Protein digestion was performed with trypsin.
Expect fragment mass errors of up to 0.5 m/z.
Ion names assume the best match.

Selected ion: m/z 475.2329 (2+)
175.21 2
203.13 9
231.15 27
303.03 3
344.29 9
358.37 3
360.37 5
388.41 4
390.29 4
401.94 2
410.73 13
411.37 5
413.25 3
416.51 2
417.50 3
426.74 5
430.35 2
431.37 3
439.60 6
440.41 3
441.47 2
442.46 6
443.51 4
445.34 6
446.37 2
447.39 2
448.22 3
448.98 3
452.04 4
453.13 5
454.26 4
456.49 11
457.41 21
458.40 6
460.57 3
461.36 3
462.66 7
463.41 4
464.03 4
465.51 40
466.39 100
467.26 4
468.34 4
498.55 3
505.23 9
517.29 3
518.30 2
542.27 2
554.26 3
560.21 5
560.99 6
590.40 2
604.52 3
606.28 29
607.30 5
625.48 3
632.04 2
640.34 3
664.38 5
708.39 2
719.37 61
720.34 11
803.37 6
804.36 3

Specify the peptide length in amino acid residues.
The peptide is 8 residues long.

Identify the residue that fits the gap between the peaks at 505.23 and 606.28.
A residue mass of 101.05, that of threonine (T), matches the observed gap of 101.05.

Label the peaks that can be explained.
175.21 = y1; 203.13 = a2; 231.15 = b2; 344.29 = b3; 390.29 = y3; 466.39 = p-H2O²⁺; 505.23 = y4; 542.27 = b5-H2O; 560.21 = b5; 606.28 = y5; 607.30 = y5 iso1; 719.37 = y6; 720.34 = y6 iso1

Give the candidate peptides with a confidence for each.
TELTDSQR (0.99)

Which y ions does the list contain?
y1, y3, y4, y5 and y6.